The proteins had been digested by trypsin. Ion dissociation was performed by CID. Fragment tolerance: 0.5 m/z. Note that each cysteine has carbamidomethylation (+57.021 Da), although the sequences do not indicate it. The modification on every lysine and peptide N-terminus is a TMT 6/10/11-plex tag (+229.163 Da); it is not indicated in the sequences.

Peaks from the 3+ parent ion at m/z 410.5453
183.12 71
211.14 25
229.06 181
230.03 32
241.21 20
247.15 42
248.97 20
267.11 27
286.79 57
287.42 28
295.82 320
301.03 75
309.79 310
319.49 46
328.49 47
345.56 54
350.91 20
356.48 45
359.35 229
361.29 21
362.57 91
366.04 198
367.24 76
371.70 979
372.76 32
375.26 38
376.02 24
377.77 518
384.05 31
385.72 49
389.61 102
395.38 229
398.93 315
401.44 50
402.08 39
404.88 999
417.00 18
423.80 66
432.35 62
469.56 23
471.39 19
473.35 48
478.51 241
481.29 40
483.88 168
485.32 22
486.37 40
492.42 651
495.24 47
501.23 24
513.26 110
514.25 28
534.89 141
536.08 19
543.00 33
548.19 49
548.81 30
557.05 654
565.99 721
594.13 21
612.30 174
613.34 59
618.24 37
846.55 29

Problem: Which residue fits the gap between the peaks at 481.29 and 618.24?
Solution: The gap equals 136.95 and corresponds to histidine (H), which has a residue mass of 137.06.

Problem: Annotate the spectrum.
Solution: 247.15 -> y2 +EV | 384.05 -> y3 +H | 513.26 -> y4 +E | 612.30 -> y5 +V | 375.26 -> y6^2+ +H | 432.35 -> y7^2+ +N | 481.29 -> b2 +HN | 618.24 -> b3 +H | 309.79 -> b3^2+ | 359.35 -> b4^2+ +V | 846.55 -> b5 +E | 492.42 -> b6^2+ +H | 557.05 -> b7^2+ +E | 371.70 -> b7^3+ | 229.06 -> y2-18 | 404.88 -> precursor-18^3+ | 514.25 -> y4 iso1 | 613.34 -> y5 iso1

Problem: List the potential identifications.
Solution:
1. HNHVEHEV | 99%

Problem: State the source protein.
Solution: Ammonium transporter Rh type A (Rhag, Q9QUT0, Mus musculus), residues 431 to 438.

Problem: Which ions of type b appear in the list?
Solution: b2, b3, b4, b5, b6 and b7.

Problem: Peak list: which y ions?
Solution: y2, y3, y4, y5, y6 and y7.